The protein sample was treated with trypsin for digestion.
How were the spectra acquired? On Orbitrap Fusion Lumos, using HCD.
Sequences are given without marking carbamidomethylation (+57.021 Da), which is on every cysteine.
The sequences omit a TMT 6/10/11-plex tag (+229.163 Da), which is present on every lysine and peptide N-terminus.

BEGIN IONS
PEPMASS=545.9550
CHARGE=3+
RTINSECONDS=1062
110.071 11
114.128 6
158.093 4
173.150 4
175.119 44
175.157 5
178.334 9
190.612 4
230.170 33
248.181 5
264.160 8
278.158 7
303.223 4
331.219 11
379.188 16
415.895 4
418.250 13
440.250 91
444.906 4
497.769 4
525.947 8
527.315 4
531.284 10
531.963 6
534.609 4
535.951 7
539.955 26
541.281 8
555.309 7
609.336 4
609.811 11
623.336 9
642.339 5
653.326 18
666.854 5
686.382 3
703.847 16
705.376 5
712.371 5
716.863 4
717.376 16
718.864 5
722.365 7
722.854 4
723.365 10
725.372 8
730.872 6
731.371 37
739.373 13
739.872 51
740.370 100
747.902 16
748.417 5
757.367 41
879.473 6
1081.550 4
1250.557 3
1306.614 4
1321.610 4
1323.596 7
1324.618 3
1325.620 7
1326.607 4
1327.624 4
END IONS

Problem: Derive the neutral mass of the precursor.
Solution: In daltons, 1634.843, from (m/z − 1.00728) × 3.

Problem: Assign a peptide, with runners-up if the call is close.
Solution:
- TSHSDMKSER, probability 0.99

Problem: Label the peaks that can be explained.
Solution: immonium H at 110.071; y1-NH3 at 158.093; y1 at 175.119; tag ion at 230.170; b3++ at 278.158; a1 at 303.223; b1 at 331.219; b5++ at 379.188; b2 at 418.250; y5++ at 440.250; y6++ at 497.769; a3 at 527.315; precursor-H2O+++ at 539.955; y7++ at 541.281; b3 at 555.309; y8++ at 609.811; b7++ at 623.336; b4 at 642.339; y9++ at 653.326; b8++ at 666.854; b9-H2O++ at 722.365; b9++ at 731.371; b5 at 757.367; y7 at 1081.550

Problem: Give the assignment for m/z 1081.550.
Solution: Identity of m/z 1081.550: y7 - the last 7 residues (SDMKSER), charge 1+.

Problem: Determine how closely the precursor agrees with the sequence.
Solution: Referenced to the computed m/z of 545.9557, the error is -1.2 ppm.

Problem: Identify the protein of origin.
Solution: Transcriptional repressor p66-alpha (GATAD2A, Q86YP4), residues 87 to 96.